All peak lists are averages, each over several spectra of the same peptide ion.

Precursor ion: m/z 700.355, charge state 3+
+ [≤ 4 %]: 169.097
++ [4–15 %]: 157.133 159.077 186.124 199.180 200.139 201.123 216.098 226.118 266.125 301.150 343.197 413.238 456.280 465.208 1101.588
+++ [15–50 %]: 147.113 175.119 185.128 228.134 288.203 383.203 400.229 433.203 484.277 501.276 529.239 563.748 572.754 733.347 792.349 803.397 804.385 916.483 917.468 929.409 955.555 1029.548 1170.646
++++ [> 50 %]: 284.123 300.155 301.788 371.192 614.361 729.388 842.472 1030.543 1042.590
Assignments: y1 175.119; y3 400.229; y4 501.276; y5 614.361; y6 729.388; y7 842.472; y8 955.555; y9 1042.590; y10 1170.646; b2 186.124; b3 301.150; b8 792.349; b9 929.409; b9^2 465.208; b10^2 529.239; b11^2 572.754; y3-NH3 383.203; b2-NH3 169.097; b3-NH3 284.123; b11-H2O^2 563.748; internal SL 201.123; internal QS 216.098; internal PQ 226.118; internal HQ 266.125
Call: KGDAAEGYHQSLIDITPQR
Assignment confidence: moderate
Alternative assignments: KGDAAEGYHQSLIN(+0.98)ITPQR [very low]

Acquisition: The sample was obtained from Escherichia coli. Fragmentation technique: HCD.